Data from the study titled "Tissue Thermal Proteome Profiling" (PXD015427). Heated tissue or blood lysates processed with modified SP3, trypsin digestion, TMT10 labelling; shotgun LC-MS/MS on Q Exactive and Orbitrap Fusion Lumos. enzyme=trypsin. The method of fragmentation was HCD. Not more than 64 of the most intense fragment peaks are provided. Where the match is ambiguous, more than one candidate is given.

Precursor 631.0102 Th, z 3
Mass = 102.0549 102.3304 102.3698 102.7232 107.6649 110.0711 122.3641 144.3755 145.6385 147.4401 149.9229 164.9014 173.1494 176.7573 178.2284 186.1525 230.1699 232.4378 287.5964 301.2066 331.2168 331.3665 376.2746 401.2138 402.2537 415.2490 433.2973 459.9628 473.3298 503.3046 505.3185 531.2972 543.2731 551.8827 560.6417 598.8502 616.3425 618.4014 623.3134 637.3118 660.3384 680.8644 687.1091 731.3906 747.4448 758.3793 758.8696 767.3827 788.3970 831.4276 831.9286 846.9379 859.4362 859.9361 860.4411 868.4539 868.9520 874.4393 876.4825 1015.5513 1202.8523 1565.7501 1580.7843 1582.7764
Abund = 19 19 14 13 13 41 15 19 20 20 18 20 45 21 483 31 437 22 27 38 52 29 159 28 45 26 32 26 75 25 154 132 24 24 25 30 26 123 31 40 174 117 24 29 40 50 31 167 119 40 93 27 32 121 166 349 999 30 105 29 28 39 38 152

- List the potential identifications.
  (tmt)-TAEEQAREEIEK(tmt)
Confidence: confident, 99%

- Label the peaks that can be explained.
  immonium E (102.0549) | intact tag (230.1699) | b1 (331.2168) | y1 (376.2746) | b2 (402.2537) | a3 (503.3046) | y2 (505.3185) | b3 (531.2972) | y8²⁺ (616.3425) | y3 (618.4014) | b9²⁺ (637.3118) | b4 (660.3384) | y9²⁺ (680.8644) | y4 (747.4448) | b11²⁺ (758.3793) | b5 (788.3970) | b6 (859.4362) | y5 (876.4825)

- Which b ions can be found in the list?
  b1, b2, b3, b4, b5, b6, b9 and b11.